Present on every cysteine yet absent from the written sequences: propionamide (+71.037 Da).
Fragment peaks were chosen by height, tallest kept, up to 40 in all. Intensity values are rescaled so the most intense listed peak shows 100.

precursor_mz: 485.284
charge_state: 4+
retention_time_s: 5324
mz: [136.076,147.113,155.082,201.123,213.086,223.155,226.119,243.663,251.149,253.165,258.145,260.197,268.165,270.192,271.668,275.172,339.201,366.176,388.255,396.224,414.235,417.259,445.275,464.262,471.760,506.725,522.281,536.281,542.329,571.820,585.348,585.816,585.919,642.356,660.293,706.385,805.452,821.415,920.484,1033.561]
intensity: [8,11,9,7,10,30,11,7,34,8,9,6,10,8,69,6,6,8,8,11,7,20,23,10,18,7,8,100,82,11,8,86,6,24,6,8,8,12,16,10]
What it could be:
- HIAAAIEVHEVLLPGLQK (prob. 99%)
Chemical formula: C89H148N24O24
Explained intensity: 76%
Measured neutral mass: 1937.107 Da
Residues whose order the peaks leave open: H1-I2, I6-E7
Identified fragments:
- 147.113: y1
- 155.082: internal PG
- 223.155: a2
- 251.149: b2
- 258.145: y2-NH3
- 268.165: internal LPG
- 271.668: y5++
- 275.172: y2
- 366.176: internal EVH
- 388.255: y3
- 396.224: internal PGLQ
- 445.275: y4
- 464.262: b5
- 471.760: b9++
- 536.281: b10++
- 542.329: y5
- 585.816: b11++
- 642.356: b12++
- 706.385: b7
- 805.452: b8

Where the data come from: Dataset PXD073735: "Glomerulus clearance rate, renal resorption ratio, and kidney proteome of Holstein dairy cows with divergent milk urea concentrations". The sample was sourced from Bos taurus. Conditions of this sample: strain: German Holstein; material: kidney cortex and medulla; medium: total mixed ration, 15% crude protein. Proteins were digested with trypsin. What were the spectra measured on? Q Exactive HF.